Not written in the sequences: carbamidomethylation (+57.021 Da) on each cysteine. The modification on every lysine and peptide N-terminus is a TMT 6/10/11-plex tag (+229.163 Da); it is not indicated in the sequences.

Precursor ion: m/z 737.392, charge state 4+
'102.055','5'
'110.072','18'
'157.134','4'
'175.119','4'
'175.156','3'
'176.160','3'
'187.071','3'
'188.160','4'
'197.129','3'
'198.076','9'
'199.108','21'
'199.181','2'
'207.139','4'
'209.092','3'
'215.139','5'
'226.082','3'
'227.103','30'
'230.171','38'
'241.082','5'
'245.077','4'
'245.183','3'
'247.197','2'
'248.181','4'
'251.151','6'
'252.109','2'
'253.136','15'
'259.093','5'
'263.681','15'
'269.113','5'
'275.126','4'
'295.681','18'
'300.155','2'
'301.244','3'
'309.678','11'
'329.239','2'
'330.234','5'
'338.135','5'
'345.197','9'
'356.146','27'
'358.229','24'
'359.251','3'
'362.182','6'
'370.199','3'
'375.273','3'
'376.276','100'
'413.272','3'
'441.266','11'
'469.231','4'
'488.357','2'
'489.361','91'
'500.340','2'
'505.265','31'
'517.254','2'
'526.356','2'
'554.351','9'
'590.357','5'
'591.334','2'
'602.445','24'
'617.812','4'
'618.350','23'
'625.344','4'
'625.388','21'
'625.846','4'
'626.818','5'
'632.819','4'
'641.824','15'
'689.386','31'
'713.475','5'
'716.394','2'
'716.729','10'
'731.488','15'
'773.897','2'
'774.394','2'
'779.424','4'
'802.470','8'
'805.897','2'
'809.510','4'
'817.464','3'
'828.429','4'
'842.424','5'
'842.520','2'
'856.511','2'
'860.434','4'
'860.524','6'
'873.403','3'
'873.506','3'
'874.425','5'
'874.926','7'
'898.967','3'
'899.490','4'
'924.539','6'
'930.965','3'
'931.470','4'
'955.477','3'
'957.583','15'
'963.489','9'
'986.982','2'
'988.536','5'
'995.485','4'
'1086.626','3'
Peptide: QM[Oxidation]IAIADENQNHHLEPEEILK, 0.99
Formula: C122[13C]8H210N32[15N]2O41S | Monoisotopic mass: 2945.5323 Da | Intensity explained: 73% | Bond coverage: 16 of 20 | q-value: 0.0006 | Source protein: 45 kDa calcium-binding protein (Sdf4, Q61112) | Taxon: Mus musculus | Precursor neutral mass: 2945.539 Da | Order not shown by the fragments: E8-H12
Annotation: y1 at 376.276, y2 at 489.361, y2^2+ at 245.183, y3 at 602.445, y4 at 731.488, y5 at 860.524, y6 at 957.583, y7 at 1086.626, b1 at 358.229, b2 at 505.265, b3 at 618.350, b4 at 689.386, b5 at 802.470, b6 at 873.506, b7 at 988.536, b12^2+ at 805.897, b13^2+ at 874.425, b14^2+ at 930.965, b15^2+ at 995.485, y1-NH3 at 359.251, y4-H2O at 713.475, y5-H2O at 842.520, b2-CH4SO at 441.266, b3-CH4SO at 554.351, b4-CH4SO at 625.388, b6-CH4SO at 809.510, b7-CH4SO at 924.539, b15-NH3^2+ at 986.982, a1 at 330.234, a3 at 590.357, int(AD) at 187.071, int(EP-CO) at 199.108, int(EP-H2O) at 209.092, int(EP) at 227.103, int(EE-H2O) at 241.082, int(DE) at 245.077, int(HL) at 251.151, int(NH) at 252.109, int(EE) at 259.093, int(HH) at 275.126, int(IAD) at 300.155, int(EPE-H2O) at 338.135, int(EPE) at 356.146, int(LEPE) at 469.231, int(HHLE) at 517.254, immonium E at 102.055, immonium H at 110.072, cleaved tag at 230.171, b13^2+ 13C at 874.926, b14^2+ 13C at 931.470

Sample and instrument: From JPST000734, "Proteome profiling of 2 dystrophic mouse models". Sampled organism(s): Mus musculus. Proteome profiling of tibialis anterior muscle from wild-type C57BL/6 mice and two dystrophin-deficient Duchenne muscular dystrophy models (mdx and mdx52) at three ages, with three mice per group. Each age was analysed as one TMT10 set containing all three genotypes, then fractionated by peptide isoelectric focusing. The sample: strain: C57BL/6 background; material: tibialis anterior muscle; health: mixed: healthy and Duchenne muscular dystrophy models; time: 80 weeks of age; multiplexed genotypes: wild type, mdx, mdx52 (3 mice each); fraction: IEF fraction 53. The digest was prepared with trypsin. Which instrument and fragmentation? Q Exactive and HCD.